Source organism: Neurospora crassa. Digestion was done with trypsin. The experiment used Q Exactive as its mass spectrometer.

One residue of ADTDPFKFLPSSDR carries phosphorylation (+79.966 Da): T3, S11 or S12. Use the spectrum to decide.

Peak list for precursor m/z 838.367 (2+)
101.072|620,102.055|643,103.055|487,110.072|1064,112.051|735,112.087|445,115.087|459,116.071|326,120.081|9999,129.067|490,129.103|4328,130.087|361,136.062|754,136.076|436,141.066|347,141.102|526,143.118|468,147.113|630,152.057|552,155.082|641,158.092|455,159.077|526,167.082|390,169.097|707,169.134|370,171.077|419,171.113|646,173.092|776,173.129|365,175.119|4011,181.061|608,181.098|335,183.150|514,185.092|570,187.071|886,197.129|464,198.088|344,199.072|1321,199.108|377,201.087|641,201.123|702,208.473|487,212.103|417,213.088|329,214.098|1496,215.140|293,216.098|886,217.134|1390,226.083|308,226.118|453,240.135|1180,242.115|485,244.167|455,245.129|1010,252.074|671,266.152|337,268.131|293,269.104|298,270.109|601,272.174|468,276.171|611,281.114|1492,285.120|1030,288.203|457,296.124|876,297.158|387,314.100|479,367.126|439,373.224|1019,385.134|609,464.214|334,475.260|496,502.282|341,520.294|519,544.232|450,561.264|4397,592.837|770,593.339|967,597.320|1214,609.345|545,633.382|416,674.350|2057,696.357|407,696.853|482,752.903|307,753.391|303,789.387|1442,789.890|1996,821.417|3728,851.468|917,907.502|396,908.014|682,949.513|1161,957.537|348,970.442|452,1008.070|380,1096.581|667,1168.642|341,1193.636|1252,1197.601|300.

y5 at 561.264, y6 at 674.350 and y7 at 821.417 will fit T3 but will not fit S11. y5 at 561.264, y6 at 674.350 and y7 at 821.417 can be explained by T3 but not by S12. The answer is T3, corresponding to ADT[+79.9663]DPFKFLPSSDR.

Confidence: fairly high
Ion assignments:
- 120.081: imm(F)
- 561.264: y5
- 175.119: y1
- 821.417: y7
- 674.350: y6
- 789.890: precursor-H3PO4(2+) 13C
- 789.387: precursor-H3PO4(2+)
- 1193.636: y10
- 597.320: y10(2+)
- 949.513: y8
- 373.224: PFK internal
- 187.071: b2
- 1096.581: y9
- 385.134: b4-H3PO4
- 270.109: b3-H3PO4
- 159.077: a2
- 520.294: PFKF internal
- 475.260: y8(2+)
- 696.853: y12-H3PO4(2+) 13C
- 158.092: y1-NH3
- 544.232: y5-NH3
- 112.087: imm(R-NH3)
- 633.382: PFKFL internal
- 696.357: y12-H3PO4(2+)
- 464.214: y4